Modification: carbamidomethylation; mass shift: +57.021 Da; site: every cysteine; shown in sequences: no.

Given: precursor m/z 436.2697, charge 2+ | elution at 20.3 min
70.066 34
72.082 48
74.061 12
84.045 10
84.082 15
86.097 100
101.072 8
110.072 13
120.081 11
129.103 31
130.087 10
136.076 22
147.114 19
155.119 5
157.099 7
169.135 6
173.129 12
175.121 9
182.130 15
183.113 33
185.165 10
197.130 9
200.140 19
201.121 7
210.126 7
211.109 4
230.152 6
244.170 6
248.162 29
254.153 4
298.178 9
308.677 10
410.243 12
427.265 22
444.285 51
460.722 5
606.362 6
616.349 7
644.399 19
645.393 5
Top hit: QVSLPVTK
Confidence: firm, 99%
Calculated monoisotopic mass: 870.5175 Da; Error: +8.5 ppm; Explained intensity: 81%; Backbone bonds with an ion: 4 of 7; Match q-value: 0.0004; Protein's organism: Homo sapiens; Residues whose order the peaks leave open: Q1-V2, S3-L4, P5-V6
Explained peaks: {"imm. P": 70.066, "imm. V": 72.082, "imm. T": 74.061, "imm. Q-NH3": 84.045, "imm. K-NH3": 84.082, "imm. L/I": 86.097, "a1": 101.072, "y1-H2O": 129.103, "y1-NH3": 130.087, "y1": 147.114, "internal-PV-CO": 169.135, "internal-SL-CO": 173.129, "internal-SL-H2O": 183.113, "internal-PV": 197.130, "a2": 200.140, "internal-SL": 201.121, "b2-H2O": 210.126, "b2-NH3": 211.109, "y2-H2O": 230.152, "y2": 248.162, "internal-SLP": 298.178, "b4-H2O": 410.243, "precursor-H2O++": 427.265, "y4": 444.285, "b6-H2O": 606.362, "y6": 644.399}

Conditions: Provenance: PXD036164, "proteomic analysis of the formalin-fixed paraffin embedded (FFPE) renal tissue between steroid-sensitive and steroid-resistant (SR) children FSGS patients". Organism of origin: Homo sapiens. Recorded for this sample: material: kidney biopsy, formalin-fixed paraffin-embedded; clinical group: focal segmental glomerulosclerosis (children). Protease used: trypsin. MS2 spectra: HCD, acquired on Q Exactive HF.